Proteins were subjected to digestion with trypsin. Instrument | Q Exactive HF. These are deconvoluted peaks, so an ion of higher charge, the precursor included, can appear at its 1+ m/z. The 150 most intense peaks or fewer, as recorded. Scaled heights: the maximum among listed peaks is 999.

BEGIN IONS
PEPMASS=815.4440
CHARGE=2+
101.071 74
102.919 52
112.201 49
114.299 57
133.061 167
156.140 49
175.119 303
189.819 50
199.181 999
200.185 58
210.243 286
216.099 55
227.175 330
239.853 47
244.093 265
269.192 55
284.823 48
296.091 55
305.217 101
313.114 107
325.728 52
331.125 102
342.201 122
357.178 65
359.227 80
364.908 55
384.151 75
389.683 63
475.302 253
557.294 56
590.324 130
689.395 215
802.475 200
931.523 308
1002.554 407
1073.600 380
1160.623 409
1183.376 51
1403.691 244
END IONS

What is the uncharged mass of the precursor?
1628.873 Da, which is the difference m/z − 1.00728 multiplied by 2.

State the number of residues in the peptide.
15 residues long.

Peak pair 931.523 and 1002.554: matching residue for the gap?
The observed gap, 71.031, agrees with the residue mass of alanine (A), 71.037.

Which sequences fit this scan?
{"LIDQSAAEIVDTAKR": "99%"}

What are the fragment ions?
101.071 immonium Q; 175.119 y1; 199.181 a2; 200.185 a2 13C; 216.099 int(QS); 227.175 b2; 244.093 int(DQ); 313.114 int(DQS-18); 331.125 int(DQS); 342.201 b3; 357.178 int(IDQ); 475.302 y4; 557.294 b5; 590.324 y5; 689.395 y6; 802.475 y7; 931.523 y8; 1002.554 y9; 1073.600 y10; 1160.623 y11; 1403.691 y13

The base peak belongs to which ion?
Identity of m/z 199.181: a2 - the first 2 residues (LI), charge 1+, minus CO.

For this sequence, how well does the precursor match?
Theoretical m/z = 815.4440, thus error = +0.1 ppm.

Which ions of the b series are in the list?
b2, b3 and b5.

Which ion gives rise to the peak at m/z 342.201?
Peak m/z 342.201 -> b3: the first 3 residues (LID), charge 1+.